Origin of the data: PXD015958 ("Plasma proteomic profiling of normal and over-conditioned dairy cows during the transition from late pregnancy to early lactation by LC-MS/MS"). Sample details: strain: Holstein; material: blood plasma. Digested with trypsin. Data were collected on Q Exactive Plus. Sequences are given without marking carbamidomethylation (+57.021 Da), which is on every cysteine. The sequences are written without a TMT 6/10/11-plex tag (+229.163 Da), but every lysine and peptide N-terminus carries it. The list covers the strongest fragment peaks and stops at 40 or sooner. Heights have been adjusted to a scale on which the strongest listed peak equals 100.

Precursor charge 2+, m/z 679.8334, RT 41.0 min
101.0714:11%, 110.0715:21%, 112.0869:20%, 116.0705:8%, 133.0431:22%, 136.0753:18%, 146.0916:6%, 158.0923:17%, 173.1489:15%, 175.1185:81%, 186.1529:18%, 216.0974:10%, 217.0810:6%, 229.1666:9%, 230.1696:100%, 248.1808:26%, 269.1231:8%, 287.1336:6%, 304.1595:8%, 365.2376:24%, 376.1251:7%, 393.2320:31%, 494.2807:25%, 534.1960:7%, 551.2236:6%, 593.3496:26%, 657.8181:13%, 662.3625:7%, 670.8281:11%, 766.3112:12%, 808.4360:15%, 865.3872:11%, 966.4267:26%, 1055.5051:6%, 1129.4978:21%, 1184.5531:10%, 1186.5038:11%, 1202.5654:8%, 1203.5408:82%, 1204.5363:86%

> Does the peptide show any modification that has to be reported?
Yes. Present: deamidation on Q8.

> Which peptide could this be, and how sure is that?
YTVSQCSQ[Deamidated]R
Probability correct: 99%
Other possibilities: nothing close

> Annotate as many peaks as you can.
y1 175.1185, y2 304.1595, y4 551.2236, y6 766.3112, y7 865.3872, y8 966.4267, b1 393.2320, b2 494.2807, b3 593.3496, b5 808.4360, b7 1055.5051, b8 1184.5531, y1-NH3 158.0923, y2-NH3 287.1336, y4-NH3 534.1960, b4-H2O 662.3625, a1 365.2376, parent-H2O++ 670.8281, int SQ 216.0974, int SQ[Deamidated] 217.0810, int SQC 376.1251, imm. Q 101.0714, imm. R-NH3 112.0869, imm. C(cam) 133.0431, imm. Y 136.0753, intact tag 230.1696

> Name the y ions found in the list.
y1, y2, y4, y6, y7 and y8.

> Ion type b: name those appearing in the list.
b1, b2, b3, b5, b7 and b8.

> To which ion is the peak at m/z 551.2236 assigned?
The ion y4 accounts for m/z 551.2236: the last 4 residues (CSQR), charge 1+.